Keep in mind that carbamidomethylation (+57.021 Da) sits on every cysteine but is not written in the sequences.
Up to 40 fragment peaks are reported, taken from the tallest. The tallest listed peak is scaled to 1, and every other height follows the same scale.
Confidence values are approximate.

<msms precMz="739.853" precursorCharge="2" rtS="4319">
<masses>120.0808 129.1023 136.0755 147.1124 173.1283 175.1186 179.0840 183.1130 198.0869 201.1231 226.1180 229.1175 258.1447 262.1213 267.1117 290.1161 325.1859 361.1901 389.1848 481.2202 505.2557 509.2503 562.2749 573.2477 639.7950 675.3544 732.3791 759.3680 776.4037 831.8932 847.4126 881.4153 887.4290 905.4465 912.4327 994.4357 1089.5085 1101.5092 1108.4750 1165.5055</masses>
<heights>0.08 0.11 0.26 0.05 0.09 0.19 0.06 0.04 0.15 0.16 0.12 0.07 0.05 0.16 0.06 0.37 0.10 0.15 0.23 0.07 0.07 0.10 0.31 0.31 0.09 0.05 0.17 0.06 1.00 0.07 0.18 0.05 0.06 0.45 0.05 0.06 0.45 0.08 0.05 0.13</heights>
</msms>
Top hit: LSLGNM[Oxidation]DGLGGCLR 0.90
Elemental formula: C59H103N19O21S2
Matched intensity: 27%
Cleavages seen: 10 of 13
Order not shown by the fragments: L1-S2, G11-L13
Peak identities:
562.27 → y5
175.12 → y1
847.41 → y8
732.38 → y7
201.12 → b2
1165.51 → y11
639.80 → y12++
173.13 → a2
1101.51 → y11-CH4SO
505.26 → y4
994.44 → y9
1108.48 → y10
675.35 → y6
258.14 → internal SLG
183.11 → b2-H2O

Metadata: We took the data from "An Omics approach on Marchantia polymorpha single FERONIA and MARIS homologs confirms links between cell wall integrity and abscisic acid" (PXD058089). The biological source of the sample is Marchantia polymorpha. Sample details: run type: fraction series; material: thallus with rhizoids; pooled conditions: Tak-1, Tak-2, Mpfer-1, Mpmri-1; extract: strong cation exchange fractionation; fraction: SCX fraction 7. Digested with trypsin. The mass spectrometer used was Q Exactive Plus, with HCD as the fragmentation method.